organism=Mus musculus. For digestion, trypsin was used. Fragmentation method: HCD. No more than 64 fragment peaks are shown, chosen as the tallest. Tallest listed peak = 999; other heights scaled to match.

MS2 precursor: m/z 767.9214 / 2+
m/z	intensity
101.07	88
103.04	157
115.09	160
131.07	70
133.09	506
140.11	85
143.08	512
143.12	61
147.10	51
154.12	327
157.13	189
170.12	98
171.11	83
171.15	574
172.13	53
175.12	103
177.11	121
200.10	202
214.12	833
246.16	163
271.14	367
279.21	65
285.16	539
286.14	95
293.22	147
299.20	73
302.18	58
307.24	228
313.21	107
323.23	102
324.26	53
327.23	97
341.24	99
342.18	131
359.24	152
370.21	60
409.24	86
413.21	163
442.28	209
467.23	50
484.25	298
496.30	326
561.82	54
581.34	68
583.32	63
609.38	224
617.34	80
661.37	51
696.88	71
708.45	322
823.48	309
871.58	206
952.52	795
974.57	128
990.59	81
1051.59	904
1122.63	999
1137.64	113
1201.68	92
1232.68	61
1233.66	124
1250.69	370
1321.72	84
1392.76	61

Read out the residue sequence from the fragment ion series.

Precursor neutral mass is 1533.828 Da (m/z 767.9214, charge state 2+).

y ladder as read from the C-terminus, with water plus a proton (19.018) as the base:
y1 175.12: +156.10 = R
y2 246.16: +71.04 = A
y3 359.24: +113.08 = L/I
y4 496.30: +137.06 = H
y5 609.38: +113.08 = L/I
y6 708.45: +99.07 = V
y7 823.48: +115.03 = D
y8 952.52: +129.04 = E
y9 1051.59: +99.07 = V
y10 1122.63: +71.04 = A
y11 1250.69: +128.06 = Q
y12 1321.72: +71.03 = A
y13 1392.76: +71.04 = A
Mass difference, last y ion to MH+: 142.08 = a mass that would fit A + A

For the b series, read from the N-terminus and start from a proton (1.007):
b ion 143.08: +142.07 = a mass that would fit A + A
b ion 214.12: +71.04 = A
b ion 285.16: +71.04 = A
b ion 413.21: +128.05 = Q
b ion 484.25: +71.04 = A
b ion 583.32: +99.07 = V

Combined: [142.07]AAQAVEDVLHLAR. These steps give only the mass of each gap. L stands for leucine or isoleucine, which have the same mass.

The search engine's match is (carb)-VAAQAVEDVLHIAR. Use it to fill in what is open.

(carb)-V weighs 142.074, for the gap of 142.07.
Whole peptide: calculated 1533.826 Da, measured 1533.828.

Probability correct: 0.90
Fragment assignments: 101.07 is Imm-Q, 115.09 is a(1), 143.08 is b(1), 143.12 is int. AV-CO, 171.11 is int. AV, 175.12 is y(1), 200.10 is int. AQ, 214.12 is b(2), 246.16 is y(2), 271.14 is int. AAQ, 285.16 is b(3), 342.18 is int. AAQA, 359.24 is y(3), 370.21 is int. AQAV, 413.21 is b(4), 467.23 is b(5)-NH3, 484.25 is b(5), 496.30 is y(4), 561.82 is y(10) 2+, 583.32 is b(6), 609.38 is y(5), 617.34 is y(11)-NH3 2+, 661.37 is y(12) 2+, 696.88 is y(13) 2+, 708.45 is y(6), 823.48 is y(7), 952.52 is y(8), 1051.59 is y(9), 1122.63 is y(10), 1232.68 is y(11)-H2O, 1233.66 is y(11)-NH3, 1250.69 is y(11), 1321.72 is y(12), 1392.76 is y(13)